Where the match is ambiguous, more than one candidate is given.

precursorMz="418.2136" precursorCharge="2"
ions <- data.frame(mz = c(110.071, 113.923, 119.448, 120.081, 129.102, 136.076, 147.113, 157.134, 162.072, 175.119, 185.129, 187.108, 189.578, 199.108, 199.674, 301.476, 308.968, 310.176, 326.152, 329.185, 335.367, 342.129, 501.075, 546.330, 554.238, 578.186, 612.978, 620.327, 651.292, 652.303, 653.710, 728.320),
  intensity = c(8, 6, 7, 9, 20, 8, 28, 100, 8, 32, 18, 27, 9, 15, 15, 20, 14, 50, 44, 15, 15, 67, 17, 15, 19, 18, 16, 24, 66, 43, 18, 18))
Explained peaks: a2 157.134, internal PED 342.129, y5 651.292, y2 310.176, y5++ 326.152, y1 147.113, y1-H2O 129.102, y4 554.238, b2 185.129, Imm-Y 136.076
Top candidate: ALPEDYK
Conf.: high, 95%
Molecular formula: C38H58N8O13 | Calculated mass: 834.4123 Da | Share of listed intensity explained: 53% | Bonds covered: 4 of 6 | Measured neutral mass: 834.413 Da

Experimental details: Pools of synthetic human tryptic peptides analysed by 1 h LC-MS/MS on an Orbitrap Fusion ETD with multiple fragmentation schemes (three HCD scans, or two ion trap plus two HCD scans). Recorded for this sample: run type: standard. Acquired with HCD fragmentation. Origin: chemical peptide synthesis.